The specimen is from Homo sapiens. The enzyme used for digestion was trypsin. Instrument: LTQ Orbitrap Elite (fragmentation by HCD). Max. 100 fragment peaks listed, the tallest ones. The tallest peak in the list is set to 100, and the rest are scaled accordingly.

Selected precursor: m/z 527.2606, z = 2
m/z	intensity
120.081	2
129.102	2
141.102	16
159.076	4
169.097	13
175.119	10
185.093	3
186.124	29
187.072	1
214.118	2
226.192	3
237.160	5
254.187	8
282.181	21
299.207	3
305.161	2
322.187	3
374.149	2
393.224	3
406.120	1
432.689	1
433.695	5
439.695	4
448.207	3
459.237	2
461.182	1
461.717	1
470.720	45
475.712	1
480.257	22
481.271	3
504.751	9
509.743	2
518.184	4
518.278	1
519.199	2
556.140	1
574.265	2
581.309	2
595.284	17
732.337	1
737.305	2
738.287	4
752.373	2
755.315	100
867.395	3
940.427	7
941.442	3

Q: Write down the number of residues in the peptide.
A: The peptide has 8 residues.

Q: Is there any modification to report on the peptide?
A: Yes, record carbamidomethylation on K2 and carbamidomethylation on C3.

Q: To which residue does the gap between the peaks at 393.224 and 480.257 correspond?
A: They sit 87.033 apart, and that matches serine (S) (residue mass 87.032).

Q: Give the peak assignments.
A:
m/z 120.081: imm F
m/z 159.076: internal-SA
m/z 175.119: y1
m/z 282.181: b2-NH3
m/z 299.207: b2
m/z 305.161: y2-NH3
m/z 322.187: y2
m/z 393.224: y3
m/z 459.237: b3
m/z 461.182: internal-K(+57.02)C(+57.02)D
m/z 461.717: y7-H2O++
m/z 470.720: y7++
m/z 480.257: y4
m/z 574.265: b4
m/z 595.284: y5
m/z 732.337: b6
m/z 737.305: y6-H2O
m/z 738.287: y6-NH3
m/z 755.315: y6
m/z 940.427: y7

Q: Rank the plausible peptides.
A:
- LK(+57.02)C(+57.02)DSAFR [90%]

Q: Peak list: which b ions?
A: b2, b3, b4 and b6.

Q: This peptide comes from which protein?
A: Cyclic GMP-AMP synthase (CGAS, Q8N884), residues 197 to 204.